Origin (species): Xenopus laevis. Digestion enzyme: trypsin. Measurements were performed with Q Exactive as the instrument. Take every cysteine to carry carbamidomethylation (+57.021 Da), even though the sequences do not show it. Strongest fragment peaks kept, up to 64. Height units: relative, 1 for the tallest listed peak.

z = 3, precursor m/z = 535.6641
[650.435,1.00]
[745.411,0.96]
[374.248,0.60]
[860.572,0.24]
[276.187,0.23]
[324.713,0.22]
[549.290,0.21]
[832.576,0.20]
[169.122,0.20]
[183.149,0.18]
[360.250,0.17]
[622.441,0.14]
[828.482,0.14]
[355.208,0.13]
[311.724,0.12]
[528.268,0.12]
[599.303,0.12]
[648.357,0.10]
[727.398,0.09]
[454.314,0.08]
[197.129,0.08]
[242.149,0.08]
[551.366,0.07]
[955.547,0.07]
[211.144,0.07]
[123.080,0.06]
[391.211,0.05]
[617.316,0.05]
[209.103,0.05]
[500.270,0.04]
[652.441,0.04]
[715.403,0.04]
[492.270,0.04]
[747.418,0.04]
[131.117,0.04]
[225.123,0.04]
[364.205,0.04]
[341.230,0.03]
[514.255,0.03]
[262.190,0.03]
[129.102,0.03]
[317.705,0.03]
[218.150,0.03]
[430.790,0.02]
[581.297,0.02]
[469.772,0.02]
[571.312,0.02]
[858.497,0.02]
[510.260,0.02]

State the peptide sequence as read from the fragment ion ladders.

In neutral form, the 3+ precursor at m/z 535.6641 has a mass of 1603.970 Da.

y fragments, read from the C-terminus, starting with one water and one proton (19.018):
y2 218.150: +199.132 = a gap consistent with A + K
y3 355.208: +137.058 = H
y4 492.270: +137.062 = H
y5 549.290: +57.020 = G
y6 648.357: +99.067 = V
y7 745.411: +97.054 = P
y8 858.497: +113.086 = L/I
y9 955.547: +97.050 = P
Taking the last y ion from MH+ leaves 649.43 = a gap that this step does not resolve

b series from the N-terminal end, starting value H+ (1.007):
b ion 341.230: +340.223 = a gap that this step does not resolve
b ion 454.314: +113.084 = L/I
b ion 551.366: +97.052 = P
b ion 650.435: +99.069 = V
b ion 860.572: +210.137 = a gap consistent with L/I + P

Sequence with mass gaps: [340.223]LPVPLPVGHH[199.132]. Each L may be isoleucine.

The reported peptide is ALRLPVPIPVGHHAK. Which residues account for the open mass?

ALR accounts for the 340.223 gap (calc. 340.222).
AK accounts for the 199.132 gap (calc. 199.132).
Peptide mass: 1603.967 Da (calculated).

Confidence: very strong, 99%
Assigned peaks: 129.102: y1-18; 183.149: LP-28 internal; 197.129: PV internal; 209.103: HA internal; 211.144: LP internal; 218.150: y2; 276.187: b5^2; 341.230: b3; 355.208: y3; 374.248: b7^2; 391.211: PVGH internal; 430.790: b8^2; 454.314: b4; 492.270: y4; 528.268: PVGHH internal; 549.290: y5; 551.366: b5; 599.303: PVGHHA internal; 622.441: a6; 648.357: y6; 650.435: b6; 745.411: y7; 832.576: a8; 858.497: y8; 860.572: b8; 955.547: y9